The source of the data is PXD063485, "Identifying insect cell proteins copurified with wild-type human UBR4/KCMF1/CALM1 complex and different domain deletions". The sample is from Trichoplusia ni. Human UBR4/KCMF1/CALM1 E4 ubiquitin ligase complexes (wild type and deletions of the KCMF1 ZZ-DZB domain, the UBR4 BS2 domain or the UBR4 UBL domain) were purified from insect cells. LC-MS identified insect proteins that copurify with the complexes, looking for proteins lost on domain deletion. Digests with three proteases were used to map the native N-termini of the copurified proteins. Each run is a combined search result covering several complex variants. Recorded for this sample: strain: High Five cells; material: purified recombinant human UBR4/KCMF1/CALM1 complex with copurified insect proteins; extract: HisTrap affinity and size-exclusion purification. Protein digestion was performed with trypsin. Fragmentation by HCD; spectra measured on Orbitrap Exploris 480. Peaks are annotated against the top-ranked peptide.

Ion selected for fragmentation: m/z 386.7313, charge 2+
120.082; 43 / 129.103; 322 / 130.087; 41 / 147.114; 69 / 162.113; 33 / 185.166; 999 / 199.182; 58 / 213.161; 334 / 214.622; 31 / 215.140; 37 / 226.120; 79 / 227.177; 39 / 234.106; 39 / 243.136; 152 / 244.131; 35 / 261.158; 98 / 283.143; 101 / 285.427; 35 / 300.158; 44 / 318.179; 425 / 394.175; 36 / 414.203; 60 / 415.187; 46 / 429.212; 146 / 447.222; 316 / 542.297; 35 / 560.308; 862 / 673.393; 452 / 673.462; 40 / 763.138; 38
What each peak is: 147.114 [y1+ +K], 261.158 [y2+ +N], 318.179 [y3+ +G], 447.222 [y4+ +E], 560.308 [y5+ +L], 673.393 [y6+ +L], 213.161 [b2+ +VL], 129.103 [y1-H2O+], 130.087 [y1-NH3+], 244.131 [y2-NH3+], 429.212 [y4-H2O+], 542.297 [y5-H2O+], 185.166 [a2+], 199.182 [internal LL-CO], 215.140 [internal LE-CO], 227.177 [internal LL], 243.136 [internal LE], 300.158 [internal LEG], 414.203 [internal LEGN]
Candidate peptides:
1. VLLEGNK, confident, 99%
Molecular formula: C34H61N9O11; Calculated mass: 771.4491 Da; Mass error: -1.3 ppm; Matched intensity: 90%; Bonds covered: 6 of 6; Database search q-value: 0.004; Protein's organism: Trichoplusia ni; Precursor neutral mass: 771.448 Da; Order taken from the database: none